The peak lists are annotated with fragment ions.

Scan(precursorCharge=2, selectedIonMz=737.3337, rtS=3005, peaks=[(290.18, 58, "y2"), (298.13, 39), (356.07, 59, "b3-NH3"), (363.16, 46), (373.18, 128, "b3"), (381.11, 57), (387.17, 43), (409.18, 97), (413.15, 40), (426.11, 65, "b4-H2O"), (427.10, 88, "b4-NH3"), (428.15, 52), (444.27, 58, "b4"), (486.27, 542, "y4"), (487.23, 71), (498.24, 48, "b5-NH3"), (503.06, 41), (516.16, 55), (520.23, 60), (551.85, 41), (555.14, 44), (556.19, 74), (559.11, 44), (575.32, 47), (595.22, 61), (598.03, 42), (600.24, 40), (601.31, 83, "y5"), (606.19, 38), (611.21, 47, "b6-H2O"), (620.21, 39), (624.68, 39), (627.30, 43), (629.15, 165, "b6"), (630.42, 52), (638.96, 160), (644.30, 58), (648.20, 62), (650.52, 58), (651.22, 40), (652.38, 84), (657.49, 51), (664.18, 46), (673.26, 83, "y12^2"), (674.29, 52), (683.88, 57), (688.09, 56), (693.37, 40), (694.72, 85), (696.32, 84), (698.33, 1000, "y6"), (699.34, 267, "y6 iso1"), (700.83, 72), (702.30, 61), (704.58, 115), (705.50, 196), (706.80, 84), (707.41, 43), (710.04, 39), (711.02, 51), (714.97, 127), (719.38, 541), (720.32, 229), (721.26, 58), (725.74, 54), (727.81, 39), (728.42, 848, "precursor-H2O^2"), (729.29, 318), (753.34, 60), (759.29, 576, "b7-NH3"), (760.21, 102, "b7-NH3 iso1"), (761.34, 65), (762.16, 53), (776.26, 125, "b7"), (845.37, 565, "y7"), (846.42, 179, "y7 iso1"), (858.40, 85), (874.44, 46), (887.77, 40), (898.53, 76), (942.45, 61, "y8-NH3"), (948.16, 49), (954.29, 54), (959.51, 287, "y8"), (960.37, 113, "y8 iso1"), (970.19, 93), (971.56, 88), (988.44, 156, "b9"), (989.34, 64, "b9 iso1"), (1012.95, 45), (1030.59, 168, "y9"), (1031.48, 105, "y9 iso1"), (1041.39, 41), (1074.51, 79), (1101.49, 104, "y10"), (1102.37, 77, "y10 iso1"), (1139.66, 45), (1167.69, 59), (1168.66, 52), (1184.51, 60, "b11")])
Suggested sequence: QDEAANFPDPVDR 99%
Modified residues: none
Precursor error: -0.2 ppm
Share of listed intensity explained: 55%
Cleavages seen: 9 of 12
From protein: RNA polymerase-binding transcription factor DksA (dksA, P0ABS3)
Location: 63-75
Protein's organism: Escherichia coli
Observed mass: 1472.653 Da
Order taken from the database: D2-E3, P10-V11, D12-R13

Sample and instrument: This one is from Escherichia coli. Recorded for this sample: method: C18 nanoLC, Orbitrap Fusion Lumos, positive mode, DDA CID. Protease used: trypsin. How were the ions fragmented? By CID. Fragment tolerance: 0.5 m/z.